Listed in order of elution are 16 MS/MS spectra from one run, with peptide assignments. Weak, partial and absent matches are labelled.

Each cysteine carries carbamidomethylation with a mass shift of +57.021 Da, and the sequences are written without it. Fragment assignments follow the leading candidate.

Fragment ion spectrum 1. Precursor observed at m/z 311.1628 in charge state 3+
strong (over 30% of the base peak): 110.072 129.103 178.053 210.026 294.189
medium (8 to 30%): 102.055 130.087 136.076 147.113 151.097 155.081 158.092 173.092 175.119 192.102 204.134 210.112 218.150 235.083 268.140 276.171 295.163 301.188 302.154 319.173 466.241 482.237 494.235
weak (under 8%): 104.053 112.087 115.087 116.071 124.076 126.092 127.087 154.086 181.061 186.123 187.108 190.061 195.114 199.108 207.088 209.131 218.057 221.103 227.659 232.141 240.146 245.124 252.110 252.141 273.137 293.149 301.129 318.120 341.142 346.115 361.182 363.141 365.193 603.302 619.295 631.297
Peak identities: 147.11 y1+, 204.13 y2+, 301.19 y3+, 151.10 y3++, 268.14 b2+, 365.19 b3+, 494.24 b4+, 631.30 b5+, 129.10 y1-H2O+, 130.09 y1-NH3+, 186.12 y2-H2O+, 187.11 y2-NH3+, 240.15 a2+, 603.30 a5+, 466.24 prec++, 102.06 E immonium, 110.07 H immonium, 112.09 R-NH3 immonium
Top candidate: [-17.0265]-QRPEHPGK
Match confidence: confident, 99%
Monoisotopic mass: 930.4672 Da | Explained intensity: 39% | Backbone bonds with an ion: 6 of 7 | Precursor neutral mass: 930.467 Da | Order not fixed by the main ion series: Q1-R2

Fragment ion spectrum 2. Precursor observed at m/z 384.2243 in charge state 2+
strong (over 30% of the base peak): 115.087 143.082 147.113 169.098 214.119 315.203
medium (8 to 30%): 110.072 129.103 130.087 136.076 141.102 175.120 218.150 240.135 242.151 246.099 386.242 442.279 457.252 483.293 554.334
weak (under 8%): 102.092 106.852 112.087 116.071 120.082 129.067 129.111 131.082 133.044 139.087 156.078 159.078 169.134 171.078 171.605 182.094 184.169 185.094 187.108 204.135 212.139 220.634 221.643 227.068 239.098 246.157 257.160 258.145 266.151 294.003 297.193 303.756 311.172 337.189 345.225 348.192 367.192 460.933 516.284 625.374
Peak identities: 147.11 y1+, 218.15 y2+, 315.20 y3+, 386.24 y4+, 483.29 y5+, 242.15 y5++, 554.33 y6+, 625.37 y7+, 143.08 b2+, 214.12 b3+, 129.10 y1-H2O+, 130.09 y1-NH3+, 297.19 y3-H2O+, 115.09 a2+, 141.10 internal AP-CO, 169.10 internal AP, 240.14 internal AAP, 266.15 internal PAP, 311.17 internal AAAP, 337.19 internal APAP
Top candidate: AAAAPAPAK
Match confidence: confident, 99%
Monoisotopic mass: 766.4337 Da | Explained intensity: 73% | Backbone bonds with an ion: 7 of 8 | Precursor neutral mass: 766.434 Da | Order not fixed by the main ion series: none

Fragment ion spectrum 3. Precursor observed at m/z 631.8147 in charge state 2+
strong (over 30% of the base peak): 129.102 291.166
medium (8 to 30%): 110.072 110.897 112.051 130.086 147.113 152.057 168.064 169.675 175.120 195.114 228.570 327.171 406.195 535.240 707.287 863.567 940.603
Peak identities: 147.11 y1+, 291.17 y3+, 406.20 y4+, 535.24 y5+, 707.29 y7+, 129.10 y1-H2O+, 130.09 y1-NH3+
Top candidate: KLQSVGDEDGSK
Match confidence: probable, 90%
Monoisotopic mass: 1261.6150 Da | Explained intensity: 55% | Backbone bonds with an ion: 5 of 11 | Precursor neutral mass: 1261.615 Da | Order not fixed by the main ion series: K1-V5, G6-D7, G10-S11

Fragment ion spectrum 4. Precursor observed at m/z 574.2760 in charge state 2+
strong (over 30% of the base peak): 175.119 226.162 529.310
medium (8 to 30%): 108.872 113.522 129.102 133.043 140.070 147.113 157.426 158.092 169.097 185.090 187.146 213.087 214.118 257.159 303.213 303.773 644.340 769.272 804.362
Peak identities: 175.12 y1+, 303.21 y2+, 529.31 y4+, 644.34 y5+, 804.36 y6+, 158.09 y1-NH3+, 213.09 b2-H2O+, 133.04 C(cam) immonium
Top candidate: ETLCDPEKR
Match confidence: confident, 99%
Monoisotopic mass: 1146.5339 Da | Explained intensity: 48% | Backbone bonds with an ion: 5 of 8 | Precursor neutral mass: 1146.537 Da | Order not fixed by the main ion series: E1-L3, P6-E7

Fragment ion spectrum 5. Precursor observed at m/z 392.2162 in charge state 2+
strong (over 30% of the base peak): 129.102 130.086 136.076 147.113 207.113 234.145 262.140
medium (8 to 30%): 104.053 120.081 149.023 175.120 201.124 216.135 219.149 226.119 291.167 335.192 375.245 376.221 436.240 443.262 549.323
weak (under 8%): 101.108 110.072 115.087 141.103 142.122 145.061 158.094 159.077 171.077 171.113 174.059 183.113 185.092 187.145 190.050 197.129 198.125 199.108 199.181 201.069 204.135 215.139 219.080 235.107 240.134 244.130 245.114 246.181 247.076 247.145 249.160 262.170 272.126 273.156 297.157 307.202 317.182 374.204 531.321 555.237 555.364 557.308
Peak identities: 147.11 y1+, 234.15 y2+, 335.19 y3+, 436.24 y4+, 549.32 y5+, 235.11 b2+, 129.10 y1-H2O+, 130.09 y1-NH3+, 216.14 y2-H2O+, 317.18 y3-H2O+, 207.11 a2+, 187.15 internal LT-CO, 197.13 internal LT-H2O, 215.14 internal LT, 101.11 K immonium, 136.08 Y immonium
Top candidate: AYLTTSK
Match confidence: confident, 98%
Monoisotopic mass: 782.4174 Da | Explained intensity: 56% | Backbone bonds with an ion: 5 of 6 | Precursor neutral mass: 782.418 Da | Order not fixed by the main ion series: A1-Y2

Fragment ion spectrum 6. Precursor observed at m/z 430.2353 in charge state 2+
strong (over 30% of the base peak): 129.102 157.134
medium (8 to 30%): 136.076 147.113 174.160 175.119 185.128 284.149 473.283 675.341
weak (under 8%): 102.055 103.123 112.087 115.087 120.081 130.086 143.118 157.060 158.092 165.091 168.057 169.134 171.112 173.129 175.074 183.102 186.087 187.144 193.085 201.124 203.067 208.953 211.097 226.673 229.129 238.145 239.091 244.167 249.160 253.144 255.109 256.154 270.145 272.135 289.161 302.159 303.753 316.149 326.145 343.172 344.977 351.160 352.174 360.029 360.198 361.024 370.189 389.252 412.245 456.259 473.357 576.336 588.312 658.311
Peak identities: 175.12 y1+, 289.16 y2+, 360.20 y3+, 473.28 y4+, 588.31 y5+, 675.34 y6+, 185.13 b2+, 158.09 y1-NH3+, 272.14 y2-NH3+, 343.17 y3-NH3+, 456.26 y4-NH3+, 658.31 y6-NH3+, 157.13 a2+, 244.17 a3+, 316.15 internal ISD, 112.09 R-NH3 immonium
Top candidate: AISDIANR
Match confidence: confident, 99%
Monoisotopic mass: 858.4559 Da | Explained intensity: 37% | Backbone bonds with an ion: 6 of 7 | Precursor neutral mass: 858.456 Da | Order not fixed by the main ion series: A1-I2

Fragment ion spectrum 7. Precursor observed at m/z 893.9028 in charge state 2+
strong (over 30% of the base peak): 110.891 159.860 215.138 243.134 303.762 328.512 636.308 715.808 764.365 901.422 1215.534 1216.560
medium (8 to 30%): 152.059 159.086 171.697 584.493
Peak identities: 636.31 y5+, 764.37 y6+, 901.42 y7+, 1215.53 y11+, 243.13 b2+, 215.14 a2+
Top candidate: LEEAEGGAEHQFEANR
Match confidence: probable, 90%
Monoisotopic mass: 1785.7918 Da | Explained intensity: 46% | Backbone bonds with an ion: 5 of 15 | Precursor neutral mass: 1785.791 Da | Order not fixed by the main ion series: L1-E2, E3-E5, G6-E9, F12-R16

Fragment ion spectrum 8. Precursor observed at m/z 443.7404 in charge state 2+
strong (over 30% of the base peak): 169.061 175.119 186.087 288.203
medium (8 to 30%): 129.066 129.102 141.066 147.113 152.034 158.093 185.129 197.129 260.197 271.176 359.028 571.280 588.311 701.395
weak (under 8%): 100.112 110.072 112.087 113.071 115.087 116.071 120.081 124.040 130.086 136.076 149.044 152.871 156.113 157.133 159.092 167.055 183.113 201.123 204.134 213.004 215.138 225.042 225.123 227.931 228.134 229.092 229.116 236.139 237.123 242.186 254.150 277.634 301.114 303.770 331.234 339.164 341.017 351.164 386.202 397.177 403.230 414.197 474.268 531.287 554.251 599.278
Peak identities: 175.12 y1+, 288.20 y2+, 701.40 y6+, 186.09 b2+, 599.28 b6+, 271.18 y2-NH3+, 169.06 b2-NH3+, 158.09 a2+, 571.28 a6+, 228.13 internal QV, 414.20 internal GEQV, 112.09 R-NH3 immonium
Top candidate: QGEQVGIR
Match confidence: unlikely, 30%
Competing matches: GQLDGIQR [unlikely, 25%]
Precursor neutral mass: 885.466 Da

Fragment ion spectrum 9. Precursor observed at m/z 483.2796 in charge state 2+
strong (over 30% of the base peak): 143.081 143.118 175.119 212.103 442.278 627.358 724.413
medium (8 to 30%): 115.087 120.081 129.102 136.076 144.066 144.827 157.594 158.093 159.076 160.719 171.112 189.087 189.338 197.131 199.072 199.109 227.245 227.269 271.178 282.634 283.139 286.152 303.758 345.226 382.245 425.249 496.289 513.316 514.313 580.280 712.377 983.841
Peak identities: 175.12 y1+, 345.23 y3+, 442.28 y4+, 513.32 y5+, 627.36 y6+, 724.41 y7+, 143.08 b2+, 158.09 y1-NH3+, 271.18 y2-NH3+, 425.25 y4-NH3+, 496.29 y5-NH3+, 115.09 a2+, 143.12 internal AV-CO, 171.11 internal AV, 197.13 internal VP, 212.10 internal PN, 283.14 internal PNA
Top candidate: AAVPNAPGLR
Match confidence: confident, 99%
Monoisotopic mass: 964.5454 Da | Explained intensity: 64% | Backbone bonds with an ion: 7 of 9 | Precursor neutral mass: 964.545 Da | Order not fixed by the main ion series: G8-L9

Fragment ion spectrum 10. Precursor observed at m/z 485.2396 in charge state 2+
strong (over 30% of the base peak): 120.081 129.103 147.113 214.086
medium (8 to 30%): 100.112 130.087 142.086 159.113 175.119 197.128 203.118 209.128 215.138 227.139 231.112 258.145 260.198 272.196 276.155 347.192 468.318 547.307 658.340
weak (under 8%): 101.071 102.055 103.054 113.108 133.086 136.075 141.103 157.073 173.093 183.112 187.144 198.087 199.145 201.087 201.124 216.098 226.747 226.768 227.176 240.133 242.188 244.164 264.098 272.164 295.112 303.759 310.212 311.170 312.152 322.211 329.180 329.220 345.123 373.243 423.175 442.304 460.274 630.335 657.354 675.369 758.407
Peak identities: 147.11 y1+, 276.16 y2+, 347.19 y3+, 460.27 y4+, 547.31 y5+, 675.37 y6+, 295.11 b2+, 423.18 b3+, 129.10 y1-H2O+, 130.09 y1-NH3+, 258.15 y2-H2O+, 329.18 y3-H2O+, 657.35 y6-H2O+, 658.34 y6-NH3+, 758.41 y7-CH4SO+, 231.11 b2-CH4SO+, 101.07 Q immonium, 102.06 E immonium, 120.08 F immonium
Top candidate: FM[+15.9949]QSLAEK
Match confidence: confident, 99%
Monoisotopic mass: 968.4637 Da | Explained intensity: 46% | Backbone bonds with an ion: 6 of 7 | Precursor neutral mass: 968.465 Da | Order not fixed by the main ion series: F1-M2

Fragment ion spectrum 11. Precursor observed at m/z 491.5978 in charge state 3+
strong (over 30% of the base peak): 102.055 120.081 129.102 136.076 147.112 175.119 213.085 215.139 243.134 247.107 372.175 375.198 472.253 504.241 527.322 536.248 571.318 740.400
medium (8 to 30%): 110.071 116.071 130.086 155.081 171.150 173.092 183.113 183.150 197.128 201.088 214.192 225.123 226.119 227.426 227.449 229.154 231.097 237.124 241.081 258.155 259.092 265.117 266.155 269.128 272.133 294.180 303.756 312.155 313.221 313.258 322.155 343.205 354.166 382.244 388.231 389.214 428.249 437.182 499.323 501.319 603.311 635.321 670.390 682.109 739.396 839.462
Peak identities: 322.16 y2+, 437.18 y3+, 536.25 y4+, 635.32 y5+, 313.22 b3+, 428.25 b4+, 527.32 b5+, 739.40 b7+, 102.06 y1-CH4SO+, 258.16 y2-CH4SO+, 472.25 y4-CH4SO+, 571.32 y5-CH4SO+, 670.39 y6-CH4SO+, 214.19 a2+, 499.32 a5+
Top candidate: KIADVPDVVVDRM[+15.9949]
Match confidence: probable, 90%
Monoisotopic mass: 1471.7705 Da | Explained intensity: 27% | Backbone bonds with an ion: 8 of 12 | Precursor neutral mass: 1471.772 Da | Order not fixed by the main ion series: K1-A3, P6-D7, R12-M13

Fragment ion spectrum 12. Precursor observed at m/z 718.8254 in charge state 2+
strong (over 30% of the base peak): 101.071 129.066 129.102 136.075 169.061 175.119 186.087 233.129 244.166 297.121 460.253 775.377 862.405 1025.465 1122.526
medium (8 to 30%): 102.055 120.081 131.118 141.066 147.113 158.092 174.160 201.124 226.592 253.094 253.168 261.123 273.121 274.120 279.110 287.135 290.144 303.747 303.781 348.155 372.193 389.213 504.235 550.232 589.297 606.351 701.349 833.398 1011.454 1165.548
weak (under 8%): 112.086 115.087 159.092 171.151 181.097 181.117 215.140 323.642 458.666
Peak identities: 175.12 y1+, 290.14 y2+, 389.21 y3+, 460.25 y4+, 589.30 y5+, 775.38 y6+, 862.41 y7+, 1025.47 y8+, 1122.53 y9+, 158.09 y1-NH3+, 273.12 y2-NH3+, 372.19 y3-NH3+, 504.24 y8-H2O++, 169.06 b2-H2O+, 297.12 b3-H2O+, 102.06 a1+, 287.14 a3+, 186.09 internal GQ, 233.13 internal PY-CO, 261.12 internal PY, 274.12 internal SW, 348.16 internal PYS, 101.07 Q immonium, 112.09 R-NH3 immonium, 136.08 Y immonium, 159.09 W immonium
Top candidate: EGQPYSWEAVDR
Match confidence: confident, 99%
Monoisotopic mass: 1435.6368 Da | Explained intensity: 66% | Backbone bonds with an ion: 9 of 11 | Precursor neutral mass: 1435.636 Da | Order not fixed by the main ion series: E1-Q3

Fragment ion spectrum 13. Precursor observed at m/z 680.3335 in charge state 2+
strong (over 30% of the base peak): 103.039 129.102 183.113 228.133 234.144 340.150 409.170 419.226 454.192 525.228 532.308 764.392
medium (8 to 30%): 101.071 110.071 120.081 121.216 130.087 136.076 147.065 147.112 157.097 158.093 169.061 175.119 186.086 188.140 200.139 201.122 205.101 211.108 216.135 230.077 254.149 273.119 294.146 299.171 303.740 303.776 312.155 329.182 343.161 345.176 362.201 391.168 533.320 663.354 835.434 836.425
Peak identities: 147.11 y1+, 234.14 y2+, 362.20 y3+, 419.23 y4+, 532.31 y5+, 663.35 y6+, 764.39 y7+, 835.43 y8+, 340.15 b3+, 454.19 b4+, 525.23 b5+, 129.10 y1-H2O+, 130.09 y1-NH3+, 216.14 y2-H2O+, 345.18 y3-NH3+, 312.16 a3+, 158.09 internal NA-CO, 186.09 internal NA, 200.14 internal LN-CO, 228.13 internal LN, 273.12 internal GQS, 299.17 internal LNA, 343.16 internal DLN, 101.07 Q immonium
Top candidate: [-17.0265]-QDLNAATMLGQSK
Match confidence: confident, 99%
Monoisotopic mass: 1358.6500 Da | Explained intensity: 62% | Backbone bonds with an ion: 10 of 12 | Precursor neutral mass: 1358.652 Da | Order not fixed by the main ion series: Q1-L3

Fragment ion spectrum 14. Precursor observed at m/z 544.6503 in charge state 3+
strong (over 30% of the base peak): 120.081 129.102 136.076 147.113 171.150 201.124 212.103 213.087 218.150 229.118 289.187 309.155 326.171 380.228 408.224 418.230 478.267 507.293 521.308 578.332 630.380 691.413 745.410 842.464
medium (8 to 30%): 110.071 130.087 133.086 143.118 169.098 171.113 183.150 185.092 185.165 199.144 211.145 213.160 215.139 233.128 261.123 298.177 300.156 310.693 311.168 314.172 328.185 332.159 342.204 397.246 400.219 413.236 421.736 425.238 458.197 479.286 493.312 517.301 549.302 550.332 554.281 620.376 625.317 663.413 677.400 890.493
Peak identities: 147.11 y1+, 218.15 y2+, 289.19 y3+, 418.23 y4+, 517.30 y5+, 630.38 y6+, 745.41 y7+, 842.46 y8+, 421.74 y8++, 211.15 b2+, 521.31 b5+, 620.38 b6+, 691.41 b7+, 129.10 y1-H2O+, 130.09 y1-NH3+, 201.12 y2-NH3+, 400.22 y4-H2O+, 183.15 a2+, 493.31 a5+, 300.16 internal VEA, 309.16 internal PPN, 326.17 internal PDL, 328.19 internal DLV, 342.20 internal LVE, 408.22 internal PPNV, 425.24 internal VPDL, 507.29 internal PPNVV, 554.28 internal PDLVE, 578.33 internal PPNVVA, 625.32 internal PDLVEA
Top candidate: LPPNVVAVPDLVEAAK
Match confidence: confident, 99%
Monoisotopic mass: 1630.9294 Da | Explained intensity: 57% | Backbone bonds with an ion: 12 of 15 | Precursor neutral mass: 1630.929 Da | Order not fixed by the main ion series: L1-P2, P3-V5

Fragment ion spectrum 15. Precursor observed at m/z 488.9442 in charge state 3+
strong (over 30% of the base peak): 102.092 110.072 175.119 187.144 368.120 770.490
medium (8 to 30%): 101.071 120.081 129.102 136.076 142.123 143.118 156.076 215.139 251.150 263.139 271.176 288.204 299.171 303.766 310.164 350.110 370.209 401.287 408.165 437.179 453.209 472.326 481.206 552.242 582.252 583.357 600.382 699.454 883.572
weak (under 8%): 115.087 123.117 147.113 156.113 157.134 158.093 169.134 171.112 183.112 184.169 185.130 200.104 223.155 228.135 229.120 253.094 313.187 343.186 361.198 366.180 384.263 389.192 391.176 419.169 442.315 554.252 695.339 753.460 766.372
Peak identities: 175.12 y1+, 288.20 y2+, 401.29 y3+, 472.33 y4+, 600.38 y5+, 699.45 y6+, 770.49 y7+, 883.57 y8+, 215.14 b2+, 582.25 b5+, 695.34 b6+, 766.37 b7+, 158.09 y1-NH3+, 271.18 y2-NH3+, 384.26 y3-NH3+, 583.36 y5-NH3+, 753.46 y7-NH3+, 187.14 a2+, 143.12 internal AV-CO, 157.13 internal LA-CO, 171.11 internal AV, 185.13 internal LA, 200.10 internal QA, 223.16 internal HL-CO, 228.14 internal VQ, 229.12 internal ID, 251.15 internal HL, 253.09 internal DH, 299.17 internal AVQ, 313.19 internal QAI, 366.18 internal DHL, 368.12 internal DDH, 370.21 internal AVQA, 481.21 internal IDDH, 101.07 Q immonium, 110.07 H immonium
Top candidate: TIDDHLAVQAIIR
Match confidence: confident, 99%
Monoisotopic mass: 1463.8096 Da | Explained intensity: 67% | Backbone bonds with an ion: 9 of 12 | Precursor neutral mass: 1463.811 Da | Order not fixed by the main ion series: T1-I2, D3-H5

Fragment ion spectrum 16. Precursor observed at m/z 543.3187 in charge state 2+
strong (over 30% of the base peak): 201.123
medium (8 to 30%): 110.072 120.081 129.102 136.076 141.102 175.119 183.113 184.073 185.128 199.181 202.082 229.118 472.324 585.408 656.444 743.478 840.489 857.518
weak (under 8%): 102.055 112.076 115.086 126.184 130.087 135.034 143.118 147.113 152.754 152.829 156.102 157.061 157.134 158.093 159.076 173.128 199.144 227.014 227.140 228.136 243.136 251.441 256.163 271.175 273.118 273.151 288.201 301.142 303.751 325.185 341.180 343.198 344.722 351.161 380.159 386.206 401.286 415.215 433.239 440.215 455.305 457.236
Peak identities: 175.12 y1+, 288.20 y2+, 401.29 y3+, 472.32 y4+, 585.41 y5+, 656.44 y6+, 743.48 y7+, 857.52 y8+, 229.12 b2+, 158.09 y1-NH3+, 271.18 y2-NH3+, 840.49 y8-NH3+, 201.12 a2+, 157.13 internal AL-CO, 159.08 internal SA, 184.07 internal NS-H2O, 185.13 internal AL, 202.08 internal NS, 228.14 internal LN, 256.16 internal ALA, 273.12 internal NSA, 343.20 internal SALA, 386.21 internal LNSA
Top candidate: DLNSALALLR
Match confidence: confident, 99%
Monoisotopic mass: 1084.6241 Da | Explained intensity: 61% | Backbone bonds with an ion: 8 of 9 | Precursor neutral mass: 1084.623 Da | Order not fixed by the main ion series: D1-L2

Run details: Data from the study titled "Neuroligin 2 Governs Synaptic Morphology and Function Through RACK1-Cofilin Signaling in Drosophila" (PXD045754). Derived from Drosophila melanogaster. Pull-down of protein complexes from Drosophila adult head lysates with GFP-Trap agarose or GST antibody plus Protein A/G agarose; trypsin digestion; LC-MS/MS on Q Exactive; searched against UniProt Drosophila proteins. Protease used: trypsin. Mass spectrometer: Q Exactive. Fragmentation method: HCD.